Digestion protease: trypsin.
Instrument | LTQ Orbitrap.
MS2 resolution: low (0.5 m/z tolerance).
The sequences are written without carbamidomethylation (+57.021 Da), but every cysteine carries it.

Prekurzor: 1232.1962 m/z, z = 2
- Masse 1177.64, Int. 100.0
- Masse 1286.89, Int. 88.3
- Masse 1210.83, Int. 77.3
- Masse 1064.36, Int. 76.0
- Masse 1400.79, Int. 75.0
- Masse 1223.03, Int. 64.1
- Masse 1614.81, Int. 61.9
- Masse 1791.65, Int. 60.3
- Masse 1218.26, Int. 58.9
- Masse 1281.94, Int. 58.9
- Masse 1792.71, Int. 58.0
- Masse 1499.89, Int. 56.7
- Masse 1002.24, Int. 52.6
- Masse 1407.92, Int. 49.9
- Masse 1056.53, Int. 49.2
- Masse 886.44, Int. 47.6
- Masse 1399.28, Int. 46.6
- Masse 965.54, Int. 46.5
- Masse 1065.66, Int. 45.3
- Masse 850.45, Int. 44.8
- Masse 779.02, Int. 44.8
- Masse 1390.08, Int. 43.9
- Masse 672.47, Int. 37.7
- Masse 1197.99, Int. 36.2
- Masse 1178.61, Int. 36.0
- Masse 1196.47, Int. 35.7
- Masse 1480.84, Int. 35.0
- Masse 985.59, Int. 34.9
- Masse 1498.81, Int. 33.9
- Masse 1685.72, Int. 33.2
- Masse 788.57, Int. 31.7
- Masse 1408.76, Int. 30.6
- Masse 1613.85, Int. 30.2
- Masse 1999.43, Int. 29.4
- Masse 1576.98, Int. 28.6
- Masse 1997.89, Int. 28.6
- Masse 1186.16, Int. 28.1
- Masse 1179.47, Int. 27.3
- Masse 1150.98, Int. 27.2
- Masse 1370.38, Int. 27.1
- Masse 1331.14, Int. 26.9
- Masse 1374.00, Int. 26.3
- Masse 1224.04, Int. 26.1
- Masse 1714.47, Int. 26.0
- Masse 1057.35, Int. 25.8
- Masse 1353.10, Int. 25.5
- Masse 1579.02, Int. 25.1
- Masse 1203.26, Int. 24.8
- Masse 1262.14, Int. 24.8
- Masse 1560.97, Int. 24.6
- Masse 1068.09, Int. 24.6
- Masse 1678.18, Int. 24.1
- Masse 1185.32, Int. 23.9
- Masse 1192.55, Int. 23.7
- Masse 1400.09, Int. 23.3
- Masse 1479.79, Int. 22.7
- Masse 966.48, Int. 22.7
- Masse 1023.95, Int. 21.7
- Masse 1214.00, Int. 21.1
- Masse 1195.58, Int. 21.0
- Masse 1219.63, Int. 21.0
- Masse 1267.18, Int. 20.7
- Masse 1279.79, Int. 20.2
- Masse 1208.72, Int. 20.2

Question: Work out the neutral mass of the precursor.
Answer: Applying (m/z − 1.00728) × 2 yields 2462.378 Da.

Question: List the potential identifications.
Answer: TKVHAELADVLTEAVVDSILAIR
Confidence in the match: 0.99

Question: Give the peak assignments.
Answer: 672.47: y6+, 886.44: y8+ +VD, 985.59: y9+ +V, 1056.53: y10+ +A, 1286.89: y12+ +TE, 1498.81: y14+ +VL, 1613.85: y15+ +D, 1997.89: y19+, 1068.09: y20++ +H, 850.45: b8+, 965.54: b9+ +D, 1064.36: b10+ +V, 1177.64: b11+ +L, 1407.92: b13+ +TE, 1223.03: prec-H2O++, 966.48: b9+ 13C, 1057.35: y10+ 13C, 1178.61: b11+ 13C, 1408.76: b13+ 13C